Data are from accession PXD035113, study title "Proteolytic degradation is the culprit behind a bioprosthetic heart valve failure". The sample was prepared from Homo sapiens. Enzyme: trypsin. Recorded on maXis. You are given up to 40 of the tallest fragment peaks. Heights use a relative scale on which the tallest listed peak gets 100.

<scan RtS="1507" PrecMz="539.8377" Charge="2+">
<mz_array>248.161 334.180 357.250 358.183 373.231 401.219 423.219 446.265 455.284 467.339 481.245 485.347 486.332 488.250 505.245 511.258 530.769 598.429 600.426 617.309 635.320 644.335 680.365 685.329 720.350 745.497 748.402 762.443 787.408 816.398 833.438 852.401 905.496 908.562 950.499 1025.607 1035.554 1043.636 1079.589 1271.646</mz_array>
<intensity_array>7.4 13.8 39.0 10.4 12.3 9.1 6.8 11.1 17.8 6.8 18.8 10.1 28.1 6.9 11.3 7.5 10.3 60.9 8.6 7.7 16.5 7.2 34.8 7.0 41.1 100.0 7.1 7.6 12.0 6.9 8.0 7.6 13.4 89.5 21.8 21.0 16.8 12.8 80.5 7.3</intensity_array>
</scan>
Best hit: GLYFIKPLK
Assignment confidence: 0.99
Chemical formula: C55H87N11O11
Calculated mass: 1077.6587 Da
Share of listed intensity explained: 40%
Bond coverage: 5 of 8
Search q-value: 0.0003
Protein: Fibrinogen gamma chain (FGG, P02679)
Protein positions: 191-199
Species: Homo sapiens
Peptide ends: one end was not made by the enzyme
Fragment matches: b3 = 334.180; y3 = 357.250; b4 = 481.245; y4 = 485.347; y5 = 598.429; y6 = 745.497; y7 = 908.562